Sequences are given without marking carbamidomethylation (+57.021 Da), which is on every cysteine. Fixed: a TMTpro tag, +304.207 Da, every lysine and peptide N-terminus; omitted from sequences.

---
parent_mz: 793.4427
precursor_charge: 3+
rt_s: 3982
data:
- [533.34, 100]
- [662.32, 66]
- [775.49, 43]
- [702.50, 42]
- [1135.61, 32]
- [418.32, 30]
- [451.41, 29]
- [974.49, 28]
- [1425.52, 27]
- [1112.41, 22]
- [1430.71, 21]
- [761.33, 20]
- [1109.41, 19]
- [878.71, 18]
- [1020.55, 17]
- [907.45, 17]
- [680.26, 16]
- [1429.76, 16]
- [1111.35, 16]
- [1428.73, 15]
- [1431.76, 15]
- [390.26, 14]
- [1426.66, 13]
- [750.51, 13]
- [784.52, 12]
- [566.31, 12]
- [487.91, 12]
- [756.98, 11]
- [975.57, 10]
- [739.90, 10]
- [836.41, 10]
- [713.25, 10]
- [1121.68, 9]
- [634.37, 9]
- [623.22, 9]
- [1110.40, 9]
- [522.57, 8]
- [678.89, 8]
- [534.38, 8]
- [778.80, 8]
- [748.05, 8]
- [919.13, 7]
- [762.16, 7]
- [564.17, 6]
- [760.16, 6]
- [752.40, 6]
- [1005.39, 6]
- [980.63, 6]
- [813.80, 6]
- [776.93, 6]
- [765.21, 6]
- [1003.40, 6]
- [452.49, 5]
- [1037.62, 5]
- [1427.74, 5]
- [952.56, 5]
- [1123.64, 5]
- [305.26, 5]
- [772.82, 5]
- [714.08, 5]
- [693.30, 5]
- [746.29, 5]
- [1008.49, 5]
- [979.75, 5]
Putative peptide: DREVGIPPEQSLETAK isolated at M+1 (likely) / DREVGIPPEQ[+0.9840]SLETAK (unlikely)
A deamidated peptide is hard to tell from a heavier isotope of the unmodified one.
Protein's organism: Mus musculus; Neutral mass: 2377.306 Da (M+1 peak)
Ions assigned (first sequence):
| m/z | ion |
|---|---|
| 451.41 | y1 |
| 452.49 | y1 13C |
| 487.91 | b6++ |
| 623.22 | y3 |
| 693.30 | y10-H2O++ |
| 702.50 | y10++ |
| 713.25 | b10++ |
| 748.05 | b11-H2O++ |
| 752.40 | y4 |
| 756.98 | b11++ |
| 952.56 | y6 |
| 974.49 | b6 |
| 975.57 | b6 13C |
| 979.75 | y15++ |
| 1425.52 | b10 |
| 1426.66 | b10 13C |

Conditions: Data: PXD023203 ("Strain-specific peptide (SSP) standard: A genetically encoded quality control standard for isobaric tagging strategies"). Sample origin: Mus musculus. A TMTpro 16-plex reference sample built from liver proteomes of eight genetically divergent mouse strains serves as a standard to measure reporter-ion interference, using peptides carrying strain-specific missense variants. The same mixed standard was injected in triplicate with three acquisition methods (high-resolution MS2, SPS-MS3, real-time-search MS3), each with and without FAIMS ion mobility. The sample: material: liver; mixed channels: liver from 8 mouse strains (129S1/SvImJ, A/J, C57BL/6J, CAST/EiJ, NOD/ShiLtJ, NZO/HlLtJ, PWK/PhJ, WSB/EiJ). Digested with trypsin. Instrument and fragmentation method: Orbitrap Eclipse, CID. MS2 resolution: low (0.5 m/z tolerance).